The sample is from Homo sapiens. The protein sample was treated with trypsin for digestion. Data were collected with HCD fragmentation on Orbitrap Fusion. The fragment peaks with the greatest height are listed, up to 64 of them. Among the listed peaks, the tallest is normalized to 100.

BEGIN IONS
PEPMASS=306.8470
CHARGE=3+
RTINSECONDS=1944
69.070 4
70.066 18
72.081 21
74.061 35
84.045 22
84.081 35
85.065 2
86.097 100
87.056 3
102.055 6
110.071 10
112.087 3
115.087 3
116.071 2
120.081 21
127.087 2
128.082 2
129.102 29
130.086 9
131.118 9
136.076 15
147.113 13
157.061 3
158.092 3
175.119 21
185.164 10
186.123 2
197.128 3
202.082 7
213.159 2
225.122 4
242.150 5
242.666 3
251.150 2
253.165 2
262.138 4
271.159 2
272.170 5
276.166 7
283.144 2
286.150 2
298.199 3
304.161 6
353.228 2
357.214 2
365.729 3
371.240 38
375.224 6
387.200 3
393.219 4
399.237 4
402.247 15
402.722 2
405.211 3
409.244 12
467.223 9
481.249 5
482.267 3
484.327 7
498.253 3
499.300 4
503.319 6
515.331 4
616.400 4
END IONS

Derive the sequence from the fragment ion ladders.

The 3+ precursor at m/z 306.8470 corresponds to a neutral mass of 917.519 Da.

Start at 19.018 (water plus a proton) and follow the y series from the C-terminus:
y1 147.113: +128.095 = K
y2 262.138: +115.025 = D
y3 375.224: +113.086 = L/I
y4 503.319: +128.095 = K
y5 616.400: +113.081 = L/I
Subtract the last y ion from the whole peptide (MH+): 302.13 = an unassigned stretch

These steps get as far as [302.13]LKLDK, leaving the gaps open. I and L are not distinguished.

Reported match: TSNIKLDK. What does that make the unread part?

Gap 302.13 -> TSN (302.123)
Peptide mass: 917.518 Da (calculated).

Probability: 99%
Peak annotations: 74.061 [y(1)++]; 84.081 [Imm-K-NH3]; 86.097 [Imm-L/I]; 87.056 [Imm-N]; 129.102 [y(1)-H2O]; 130.086 [y(1)-NH3]; 147.113 [y(1)]; 262.138 [y(2)]; 357.214 [y(3)-H2O]; 365.729 [y(6)++]; 375.224 [y(3)]; 409.244 [y(7)++]; 503.319 [y(4)]; 616.400 [y(5)]